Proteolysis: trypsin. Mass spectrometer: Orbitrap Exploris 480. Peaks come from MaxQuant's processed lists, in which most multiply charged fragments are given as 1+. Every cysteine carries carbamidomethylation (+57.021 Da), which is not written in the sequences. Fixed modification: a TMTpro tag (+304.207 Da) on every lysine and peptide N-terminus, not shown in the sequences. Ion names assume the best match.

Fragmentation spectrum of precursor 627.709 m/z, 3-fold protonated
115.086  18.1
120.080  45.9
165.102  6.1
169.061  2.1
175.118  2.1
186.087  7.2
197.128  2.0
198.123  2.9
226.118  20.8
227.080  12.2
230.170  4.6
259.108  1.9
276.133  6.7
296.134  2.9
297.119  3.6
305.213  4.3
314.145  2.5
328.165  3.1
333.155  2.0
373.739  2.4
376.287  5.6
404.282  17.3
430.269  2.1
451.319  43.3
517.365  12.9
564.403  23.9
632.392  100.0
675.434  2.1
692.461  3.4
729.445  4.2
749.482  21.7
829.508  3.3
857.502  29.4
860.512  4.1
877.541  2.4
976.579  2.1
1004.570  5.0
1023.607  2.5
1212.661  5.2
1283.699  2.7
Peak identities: 451.32 [y1 +K]; 564.40 [y2 +I]; 692.46 [y3 +Q]; 749.48 [y4 +G]; 877.54 [y5 +Q]; 404.28 [b1 +V]; 517.37 [b2 +L]; 632.39 [b3 +D]; 729.45 [b4 +P]; 857.50 [b5 +Q]; 1004.57 [b6 +F]; 675.43 [y3-NH3]; 860.51 [y5-NH3]; 376.29 [a1]; 829.51 [a5]; 976.58 [a6]; 186.09 [int(QG)]; 198.12 [int(PQ-CO)]; 226.12 [int(PQ)]; 276.13 [int(QF)]; 314.15 [int(QGQ)]; 333.16 [int(FQG)]; 120.08 [imm. F]; 305.21 [intact tag]
Proposed sequence: VLDPQFQGQIK, probability 0.99
Modifications: only the fixed ones; Molecular formula: C74[13C]14H143N17[15N]4O23; Calculated monoisotopic mass: 1880.1017 Da; Matched intensity: 84%; Bonds covered: 10 of 10; Observed mass: 1880.105 Da; Residues whose order the peaks leave open: none